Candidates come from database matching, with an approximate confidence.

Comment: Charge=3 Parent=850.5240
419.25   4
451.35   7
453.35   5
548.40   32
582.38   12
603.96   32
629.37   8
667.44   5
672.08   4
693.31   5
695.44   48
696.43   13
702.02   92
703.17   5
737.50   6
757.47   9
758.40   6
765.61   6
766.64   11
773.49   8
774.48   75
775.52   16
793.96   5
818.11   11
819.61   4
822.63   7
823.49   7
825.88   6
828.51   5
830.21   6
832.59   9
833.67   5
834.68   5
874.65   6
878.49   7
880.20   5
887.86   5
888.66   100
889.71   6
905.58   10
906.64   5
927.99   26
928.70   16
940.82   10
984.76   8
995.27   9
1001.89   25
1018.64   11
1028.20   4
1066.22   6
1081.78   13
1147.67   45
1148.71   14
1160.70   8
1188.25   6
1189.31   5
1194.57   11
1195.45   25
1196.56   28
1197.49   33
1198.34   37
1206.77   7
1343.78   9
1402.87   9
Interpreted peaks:
  451.35 y1 +K(tmtpro)
  548.40 y2 +P
  774.48 y4 +PE
  1206.77 y5 +K(tmtpro)
  603.96 y5²⁺
  1402.87 y7 +PV
  702.02 y7²⁺
  766.64 y8²⁺ +E
  823.49 y9²⁺ +L
  984.76 y12²⁺ +LPL
  1066.22 y13²⁺ +Y
  419.25 b1 +(tmtpro)-N
  582.38 b2 +Y
  695.44 b3 +L
  905.58 b5 +PL
  1018.64 b6 +L
  1147.67 b7 +E
  1343.78 b9 +PV
  888.66 b10²⁺ +K(tmtpro)
  1001.89 b12²⁺ +PE
  667.44 a3
  757.47 y4-NH3 or y8-H2O²⁺
  927.99 y11²⁺ or b11-H2O²⁺
  696.43 b3 iso1
  775.52 y4 iso1
  906.64 b5 iso1
  1148.71 b7 iso1
Best candidate: (tmtpro)-NYLPLLEPVK(tmtpro)PEPK(tmtpro)
Confidence in the match: firm
Modified residues: a TMTpro tag on the N-terminus, a TMTpro tag on K10 and a TMTpro tag on K14
Elemental formula: C102[13C]21H200N20[15N]6O30
Theoretical neutral mass: 2548.5450 Da
Precursor mass error: +2.0 ppm
Protein: RNA-binding protein 27 (RBM27, Q9P2N5)
Position in protein: 76-89
Protein's organism: Homo sapiens

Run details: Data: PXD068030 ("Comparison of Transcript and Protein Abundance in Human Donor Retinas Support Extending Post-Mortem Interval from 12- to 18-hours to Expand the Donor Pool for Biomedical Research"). Species of origin: Homo sapiens. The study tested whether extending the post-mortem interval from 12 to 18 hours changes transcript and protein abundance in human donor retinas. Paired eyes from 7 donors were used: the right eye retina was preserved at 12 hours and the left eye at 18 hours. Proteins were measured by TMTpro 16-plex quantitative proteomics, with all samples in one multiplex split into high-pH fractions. The sample: material: retina (macular punch inferior to fovea); mixed in multiplex: post-mortem interval 12 h and 18 h, 7 donors; fraction: high pH fraction 34% acetonitrile. Proteins were cut into peptides with trypsin. The peptide ions were fragmented by CID; the mass spectrometer was Orbitrap Eclipse. Low-resolution MS/MS; allow 0.5 m/z on fragment masses.